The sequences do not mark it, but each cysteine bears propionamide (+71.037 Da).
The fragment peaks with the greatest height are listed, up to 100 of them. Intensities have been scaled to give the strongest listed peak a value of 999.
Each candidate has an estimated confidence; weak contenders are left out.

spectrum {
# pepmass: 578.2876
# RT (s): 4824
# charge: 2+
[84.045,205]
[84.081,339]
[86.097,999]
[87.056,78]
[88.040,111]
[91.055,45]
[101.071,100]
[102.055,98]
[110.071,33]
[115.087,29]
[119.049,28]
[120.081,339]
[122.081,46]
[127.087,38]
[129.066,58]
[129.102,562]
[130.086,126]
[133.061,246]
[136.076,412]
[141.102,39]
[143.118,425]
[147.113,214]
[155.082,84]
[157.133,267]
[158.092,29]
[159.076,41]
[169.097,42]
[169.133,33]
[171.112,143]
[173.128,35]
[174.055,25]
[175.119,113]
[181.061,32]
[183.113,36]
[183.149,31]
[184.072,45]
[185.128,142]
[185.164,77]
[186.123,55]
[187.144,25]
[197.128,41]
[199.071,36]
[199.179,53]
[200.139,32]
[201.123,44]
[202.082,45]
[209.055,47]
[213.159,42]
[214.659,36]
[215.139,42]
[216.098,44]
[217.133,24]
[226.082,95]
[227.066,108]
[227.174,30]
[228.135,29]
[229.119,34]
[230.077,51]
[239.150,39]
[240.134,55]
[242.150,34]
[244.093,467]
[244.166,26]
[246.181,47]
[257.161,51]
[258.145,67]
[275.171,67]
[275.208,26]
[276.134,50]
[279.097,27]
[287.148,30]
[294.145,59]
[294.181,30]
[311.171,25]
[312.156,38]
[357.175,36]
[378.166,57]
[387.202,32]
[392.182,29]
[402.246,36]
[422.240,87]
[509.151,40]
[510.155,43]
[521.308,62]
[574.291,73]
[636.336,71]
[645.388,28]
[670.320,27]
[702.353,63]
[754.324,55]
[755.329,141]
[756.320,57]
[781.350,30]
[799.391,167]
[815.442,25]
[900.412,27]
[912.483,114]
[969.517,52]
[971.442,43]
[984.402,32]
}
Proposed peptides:
1) DQIYDVFQK (prob. 0.99)
Calculated mass: 1154.5608 Da
Bonds covered: 7 of 8
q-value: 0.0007
Precursor neutral mass: 1154.561 Da
Assignments: {"y1": 147.113, "y2": 275.171, "y3": 422.240, "y4": 521.308, "y5": 636.336, "y6": 799.391, "y7": 912.483, "b2": 244.093, "b3": 357.175, "y1-H2O": 129.102, "y1-NH3": 130.086, "y2-H2O": 257.161, "y2-NH3": 258.145, "b2-H2O": 226.082, "b2-NH3": 227.066, "a1": 88.040, "a2": 216.098, "YDV internal": 378.166, "IYD internal": 392.182, "Imm-Q-NH3": 84.045, "Imm-K-NH3": 84.081, "Imm-L/I": 86.097, "Imm-Q": 101.071, "Imm-F": 120.081, "Imm-Y": 136.076}

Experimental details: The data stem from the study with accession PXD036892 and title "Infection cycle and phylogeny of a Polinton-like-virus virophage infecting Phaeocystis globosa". Sample conditions: method: Q Exactive HF. The digesting enzyme was trypsin. Acquired with HCD fragmentation.